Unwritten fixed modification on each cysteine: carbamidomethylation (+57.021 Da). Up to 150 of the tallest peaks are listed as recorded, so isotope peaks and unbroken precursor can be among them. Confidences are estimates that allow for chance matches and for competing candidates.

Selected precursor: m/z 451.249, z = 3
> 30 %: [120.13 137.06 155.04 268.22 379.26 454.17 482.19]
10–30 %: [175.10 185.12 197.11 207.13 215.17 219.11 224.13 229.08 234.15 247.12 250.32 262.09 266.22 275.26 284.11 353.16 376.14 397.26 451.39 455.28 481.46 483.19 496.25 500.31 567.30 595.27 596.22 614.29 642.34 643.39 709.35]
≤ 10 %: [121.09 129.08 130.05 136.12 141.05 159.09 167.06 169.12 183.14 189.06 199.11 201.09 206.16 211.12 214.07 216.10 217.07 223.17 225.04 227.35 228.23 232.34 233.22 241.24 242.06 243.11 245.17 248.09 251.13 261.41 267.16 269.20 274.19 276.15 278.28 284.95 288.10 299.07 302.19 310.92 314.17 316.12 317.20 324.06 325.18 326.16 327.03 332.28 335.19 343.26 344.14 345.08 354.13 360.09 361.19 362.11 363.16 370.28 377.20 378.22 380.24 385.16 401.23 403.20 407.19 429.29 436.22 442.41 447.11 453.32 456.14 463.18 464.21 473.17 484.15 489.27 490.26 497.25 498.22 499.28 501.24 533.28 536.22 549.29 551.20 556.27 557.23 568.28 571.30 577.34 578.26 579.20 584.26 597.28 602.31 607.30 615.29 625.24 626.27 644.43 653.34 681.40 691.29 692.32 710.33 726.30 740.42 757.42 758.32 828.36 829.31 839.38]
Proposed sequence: GR[+10.0083]EEINFVEIK[+8.0142] [0.99]
PTMs: a heavy SILAC label on R2 and a heavy SILAC label on K11
Chemical formula: C47[13C]12H96N10[15N]6O19
Matched intensity: 44%
Bond coverage: 9 of 10
Source protein: Proline-rich protein PRCC (PRCC, Q92733)
Protein positions: 404-414
Organism: Homo sapiens
Measured neutral mass: 1350.725 Da
Marked peaks: b4 482.19, immonium F 120.13, y2 268.22, y1-H2O 137.06, y6²⁺ 379.26, y1 155.04, a4 454.17, b6 709.35, y4 496.25, y3 397.26, b4 isotope 483.19, b5 595.27, y5 643.39, b3 353.16, b2-NH3 207.13, y8²⁺ 500.31, b2 224.13, a3 325.18, b4-H2O 464.21, b6 isotope 710.33, y6 757.42, y4 isotope 497.25, y5 isotope 644.43, b3 isotope 354.13

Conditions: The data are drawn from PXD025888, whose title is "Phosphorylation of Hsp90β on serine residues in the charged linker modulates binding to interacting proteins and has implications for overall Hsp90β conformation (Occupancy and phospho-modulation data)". Sampled organism(s): Homo sapiens. Measured on Orbitrap Fusion. Fragment masses are of low resolution, good to about 0.5 m/z.